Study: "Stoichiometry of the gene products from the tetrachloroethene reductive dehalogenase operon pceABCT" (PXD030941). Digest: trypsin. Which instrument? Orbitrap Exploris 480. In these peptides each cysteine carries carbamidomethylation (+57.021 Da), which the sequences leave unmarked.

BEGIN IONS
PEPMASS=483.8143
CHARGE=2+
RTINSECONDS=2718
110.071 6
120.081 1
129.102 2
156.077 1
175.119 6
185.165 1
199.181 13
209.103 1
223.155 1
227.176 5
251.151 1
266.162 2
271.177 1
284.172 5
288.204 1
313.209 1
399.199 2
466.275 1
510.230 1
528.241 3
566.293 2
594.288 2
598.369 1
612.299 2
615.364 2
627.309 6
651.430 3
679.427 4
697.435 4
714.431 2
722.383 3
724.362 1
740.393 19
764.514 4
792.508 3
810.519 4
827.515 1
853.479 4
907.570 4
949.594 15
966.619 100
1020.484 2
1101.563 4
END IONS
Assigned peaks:
175.119: y1 +R
288.204: y2 +I
598.369: y5 +NPV
697.435: y6 +V
810.519: y7 +I
679.427: b6
792.508: b7 +I
271.177: y2-NH3
466.275: b4-NH3
651.430: a6
764.514: a7
966.619: p
Shortlist:
  RIVNPVIR, highly likely
Mods: none | Monoisotopic mass: 965.6134 Da | Mass error: +0.6 ppm | Cleavages seen: 5 of 7 | Measured neutral mass: 965.614 Da | Residues the ladder does not order: N4-V6